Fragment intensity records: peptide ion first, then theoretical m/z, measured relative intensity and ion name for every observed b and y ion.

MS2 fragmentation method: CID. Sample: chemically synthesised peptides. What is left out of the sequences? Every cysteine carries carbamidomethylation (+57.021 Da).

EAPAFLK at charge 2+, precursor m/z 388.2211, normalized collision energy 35
147.113: 2 y1
201.087: 1 b2
260.197: 18 y2
288.181: 100 y5^2
407.265: 6 y3
478.302: 2 y4
575.355: 8 y5

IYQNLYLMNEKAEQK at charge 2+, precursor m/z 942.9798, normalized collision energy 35
275.171: 3 y2
277.155: 2 b2
404.214: 4 y3
405.213: 6 b3
423.719: 2 y7^2
475.251: 19 y4
489.240: 2 y8^2
519.256: 13 b4
603.346: 16 y5
627.313: 1 y10^2
632.340: 17 b5
683.855: 5 y11^2
705.858: 1 b11^2
732.389: 13 y6
740.877: 7 y12^2
741.376: 4 b12^2
795.404: 24 b6
804.906: 26 y13^2
805.898: 5 b13^2
846.432: 47 y7
869.927: 8 b14^2
886.438: 18 y14^2
908.488: 11 b7
977.472: 62 y8
1039.528: 7 b8
1090.556: 72 y9
1153.571: 3 b9
1253.620: 100 y10
1282.614: 12 b10
1366.703: 18 y11
1410.709: 3 b11
1480.746: 19 y12
1481.746: 25 b12
1608.805: 3 y13
1610.788: 29 b13
1738.847: 4 b14

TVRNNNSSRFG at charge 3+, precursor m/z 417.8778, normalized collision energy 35
201.123: 27 b2
277.140: 8 y5^2
293.159: 12 b5^2
334.162: 12 y6^2
350.180: 62 b6^2
379.209: 23 y3
391.183: 8 y7^2
393.696: 54 b7^2
466.241: 96 y4
471.267: 4 b4
515.263: 8 b9^2
526.255: 100 y9^2
553.273: 88 y5
575.789: 8 y10^2
585.310: 15 b5
667.316: 4 y6
699.353: 4 b6

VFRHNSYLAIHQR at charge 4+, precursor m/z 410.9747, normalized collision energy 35
147.417: 1 y3^3
175.119: 5 y1
185.112: 2 y4^3
202.126: 2 b3^2
218.787: 11 b5^3
220.622: 23 y3^2
247.144: 3 b2
270.656: 12 b4^2
277.164: 12 y4^2
300.840: 1 y7^3
302.152: 1 b7^3
303.178: 28 y2
312.682: 12 y5^2
327.677: 18 b5^2
329.851: 2 y8^3
363.526: 3 b9^3
367.865: 5 y9^3
369.224: 24 y6^2
371.193: 22 b6^2
401.221: 8 b10^3
413.551: 2 y10^3
440.236: 43 y3
446.907: 8 b11^3
450.756: 27 y7^2
452.725: 7 b7^2
465.585: 32 y11^3
489.593: 2 b12^3
494.272: 23 y8^2
509.267: 48 b8^2
514.608: 100 y12^3
540.304: 14 b4
544.785: 45 b9^2
551.294: 12 y9^2
553.320: 17 y4
601.327: 5 b10^2
619.823: 5 y10^2
624.358: 20 y5
669.857: 2 b11^2
737.442: 6 y6

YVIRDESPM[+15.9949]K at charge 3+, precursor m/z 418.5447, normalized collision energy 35
263.139: 12 b2
376.223: 1 b3
388.701: 2 b6^2
391.201: 2 y3
439.705: 3 y7^2
478.233: 2 y4
496.247: 100 y8^2
545.782: 12 y9^2

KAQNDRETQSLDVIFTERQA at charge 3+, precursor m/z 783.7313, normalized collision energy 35
328.198: 1 b3
357.188: 3 b6^2
374.215: 7 y3
421.709: 3 b7^2
442.241: 3 b4
472.233: 2 b8^2
482.267: 2 y8^2
503.257: 12 y4
536.263: 10 b9^2
539.780: 3 y9^2
557.268: 8 b5
579.779: 9 b10^2
596.322: 6 y10^2
604.305: 33 y5
636.321: 18 b11^2
693.834: 58 b12^2
703.867: 6 y12^2
713.369: 6 b6
743.368: 81 b13^2
751.373: 100 y6
754.391: 33 y13^2
799.910: 38 b14^2
842.411: 4 b7
864.457: 61 y7
873.444: 25 b15^2
896.963: 16 y15^2
923.968: 8 b16^2
943.459: 5 b8
954.477: 7 y16^2
963.526: 30 y8
988.490: 10 b17^2
1011.498: 9 y17^2
1066.540: 27 b18^2
1071.518: 4 b9
1075.527: 12 y18^2
1078.553: 31 y9
1111.046: 59 y19^2
1158.550: 2 b10
1191.637: 5 y10
1271.634: 2 b11
1278.669: 4 y11
1386.661: 2 b12